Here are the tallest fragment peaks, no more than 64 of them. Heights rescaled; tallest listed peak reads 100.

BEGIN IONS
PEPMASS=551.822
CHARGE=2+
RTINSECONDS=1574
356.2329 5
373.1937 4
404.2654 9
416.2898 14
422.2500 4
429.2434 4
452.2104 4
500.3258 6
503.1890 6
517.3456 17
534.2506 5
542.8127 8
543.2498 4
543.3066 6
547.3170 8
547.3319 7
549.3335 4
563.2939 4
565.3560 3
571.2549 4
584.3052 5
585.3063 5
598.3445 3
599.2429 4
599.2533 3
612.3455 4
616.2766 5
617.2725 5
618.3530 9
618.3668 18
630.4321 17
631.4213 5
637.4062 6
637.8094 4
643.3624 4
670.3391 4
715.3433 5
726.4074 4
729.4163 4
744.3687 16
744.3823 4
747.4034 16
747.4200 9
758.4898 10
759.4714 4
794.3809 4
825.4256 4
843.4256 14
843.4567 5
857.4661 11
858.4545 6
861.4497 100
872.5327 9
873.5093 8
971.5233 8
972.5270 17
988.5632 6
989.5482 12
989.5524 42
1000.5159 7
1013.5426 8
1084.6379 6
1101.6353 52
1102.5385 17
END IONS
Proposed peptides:
1) LKNEAMGLVK [confident]
Mods: none
Elemental formula: C48H87N13O14S
Matched intensity: 41%
Bond coverage: 8 of 9
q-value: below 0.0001
From protein: Uncharacterized protein (D1632_14100, A0A3M7L7J8)
Observed mass: 1101.629 Da
Residues the ladder does not order: V9-K10
Labelled peaks:
356.2329,b(3)
373.1937,internal AMGL
416.2898,y(4)
542.8127,prec-18(2+)
543.3066,prec-17(2+)
547.3319,y(5)
618.3668,y(6)
744.3687,b(7)
747.4034,y(7)
843.4256,y(8)-18
857.4661,b(8)
861.4497,y(8)
971.5233,y(9)-18
972.5270,y(9)-17
989.5482,y(9)
Probably mixed in: IDNQIITRK/2 at m/z 550.82, with y(3) 404.2654, y(4) 517.3456, b(5) 584.3052, y(5) 630.4321, y(6) 758.4898, y(7) 872.5327

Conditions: Organism: Chryseobacterium nematophagum. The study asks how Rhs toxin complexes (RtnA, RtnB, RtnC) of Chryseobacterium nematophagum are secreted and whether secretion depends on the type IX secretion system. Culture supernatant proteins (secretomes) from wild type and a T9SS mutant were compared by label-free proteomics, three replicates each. Recorded for this sample: material: culture supernatant (secreted proteins); genotype: wild type; time: overnight culture; extract: TCA precipitation. Protein cleavage by trypsin. The measurements were made on timsTOF HT.